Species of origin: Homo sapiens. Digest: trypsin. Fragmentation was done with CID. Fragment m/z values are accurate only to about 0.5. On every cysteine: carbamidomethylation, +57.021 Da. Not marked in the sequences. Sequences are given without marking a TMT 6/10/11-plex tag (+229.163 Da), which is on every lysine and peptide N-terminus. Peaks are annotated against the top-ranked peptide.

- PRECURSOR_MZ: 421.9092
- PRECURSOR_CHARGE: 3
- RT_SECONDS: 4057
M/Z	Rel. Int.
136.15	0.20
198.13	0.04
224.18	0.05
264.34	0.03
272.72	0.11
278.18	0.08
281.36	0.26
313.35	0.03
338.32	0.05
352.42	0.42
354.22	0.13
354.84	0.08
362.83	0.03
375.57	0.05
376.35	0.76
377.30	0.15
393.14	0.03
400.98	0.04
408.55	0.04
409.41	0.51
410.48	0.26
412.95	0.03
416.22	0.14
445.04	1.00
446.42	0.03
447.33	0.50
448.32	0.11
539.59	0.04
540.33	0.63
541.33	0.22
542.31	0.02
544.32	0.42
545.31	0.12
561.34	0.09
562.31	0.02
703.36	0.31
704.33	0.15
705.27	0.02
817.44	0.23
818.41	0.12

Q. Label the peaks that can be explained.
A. [(376.35, "y1 +K"), (447.33, "y2 +A"), (224.18, "y2++"), (817.44, "b7"), (409.41, "b7++"), (445.04, "b8++ +A"), (544.32, "b4-H2O"), (272.72, "b4-H2O++"), (416.22, "p-H2O+++"), (545.31, "b4-H2O isotope"), (818.41, "b7 isotope")]

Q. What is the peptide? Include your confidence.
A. M[Oxidation]AGGSPAAK (98%)

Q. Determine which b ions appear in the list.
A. b7 and b8.

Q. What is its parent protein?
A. Doublecortin domain-containing protein 2B (DCDC2B, A2VCK2), residues 1 to 9.

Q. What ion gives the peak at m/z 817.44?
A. The ion b7 gives the peak at m/z 817.44; it corresponds to the first 7 residues (MAGGSPA), charge 1+.